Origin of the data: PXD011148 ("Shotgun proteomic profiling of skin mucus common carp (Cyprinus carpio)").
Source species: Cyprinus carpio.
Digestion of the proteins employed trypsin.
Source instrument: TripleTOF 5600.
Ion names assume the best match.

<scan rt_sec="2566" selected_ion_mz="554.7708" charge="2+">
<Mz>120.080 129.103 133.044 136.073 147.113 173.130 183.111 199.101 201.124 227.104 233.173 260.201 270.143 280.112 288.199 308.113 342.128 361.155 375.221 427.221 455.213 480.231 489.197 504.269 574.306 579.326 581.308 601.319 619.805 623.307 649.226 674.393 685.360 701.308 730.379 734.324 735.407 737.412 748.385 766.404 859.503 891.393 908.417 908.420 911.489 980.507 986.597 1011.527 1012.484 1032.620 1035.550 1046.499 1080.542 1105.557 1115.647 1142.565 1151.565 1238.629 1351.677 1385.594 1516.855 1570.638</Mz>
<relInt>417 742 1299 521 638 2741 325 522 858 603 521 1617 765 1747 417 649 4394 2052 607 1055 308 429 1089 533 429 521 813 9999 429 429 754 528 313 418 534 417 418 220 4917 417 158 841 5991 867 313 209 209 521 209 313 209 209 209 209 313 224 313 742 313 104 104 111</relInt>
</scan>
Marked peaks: 147.113 = y(1) +K, 260.201 = y(2) +I, 375.221 = y(3) +D, 504.269 = y(4) +E, 601.319 = y(5) +P, 748.385 = y(6) +F, 908.417 = y(7) +C(+57.02), 201.124 = b(2) +SL, 361.155 = b(3) +C(+57.02), 734.324 = b(6) +FPE, 129.103 = y(1)-H2O, 730.379 = y(6)-H2O, 891.393 = y(7)-NH3, 183.111 = b(2)-H2O, 173.130 = a(2), 227.104 = PE internal, 342.128 = PED internal, 455.213 = PEDI internal, 489.197 = FPED internal, 120.080 = imm F, 133.044 = imm C(cam)
Possible sequences: {"SLC(+57.02)FPEDIK": "99%"}
PTMs: carbamidomethylation on C3
Monoisotopic mass: 1107.5270 Da
Precursor mass error: +0.0 ppm
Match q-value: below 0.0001
Neutral mass: 1107.527 Da
Stretches of unproven order: S1-L2